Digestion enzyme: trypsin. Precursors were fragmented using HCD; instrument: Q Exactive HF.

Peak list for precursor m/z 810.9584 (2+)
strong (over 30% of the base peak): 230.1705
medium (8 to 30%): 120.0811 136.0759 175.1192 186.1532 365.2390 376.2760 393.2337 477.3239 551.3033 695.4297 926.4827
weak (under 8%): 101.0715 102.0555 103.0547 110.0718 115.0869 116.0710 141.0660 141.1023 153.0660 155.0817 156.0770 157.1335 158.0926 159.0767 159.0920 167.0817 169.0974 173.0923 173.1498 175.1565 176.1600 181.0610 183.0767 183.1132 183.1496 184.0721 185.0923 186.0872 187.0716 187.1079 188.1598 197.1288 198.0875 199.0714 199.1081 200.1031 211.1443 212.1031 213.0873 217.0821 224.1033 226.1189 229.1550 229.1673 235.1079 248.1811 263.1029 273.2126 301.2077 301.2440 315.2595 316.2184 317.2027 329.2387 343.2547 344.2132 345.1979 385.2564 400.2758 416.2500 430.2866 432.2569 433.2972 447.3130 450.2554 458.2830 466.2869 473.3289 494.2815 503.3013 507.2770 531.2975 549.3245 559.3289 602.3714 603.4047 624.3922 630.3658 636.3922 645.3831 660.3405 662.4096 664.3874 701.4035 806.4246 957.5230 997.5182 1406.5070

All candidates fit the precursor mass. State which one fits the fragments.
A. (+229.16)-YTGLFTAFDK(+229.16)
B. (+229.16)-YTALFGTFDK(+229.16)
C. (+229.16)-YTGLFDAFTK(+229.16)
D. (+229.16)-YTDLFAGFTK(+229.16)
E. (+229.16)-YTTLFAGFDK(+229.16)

C ((+229.16)-YTGLFDAFTK(+229.16)).

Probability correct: 99%
Assigned peaks: 376.2760 = y1, 477.3239 = y2, 624.3922 = y3, 695.4297 = y4, 957.5230 = y6, 393.2337 = b1, 494.2815 = b2, 551.3033 = b3, 664.3874 = b4, 926.4827 = b6, 997.5182 = b7, 365.2390 = a1, 466.2869 = a2, 636.3922 = a4, 120.0811 = F immonium, 136.0759 = Y immonium, 230.1705 = whole tag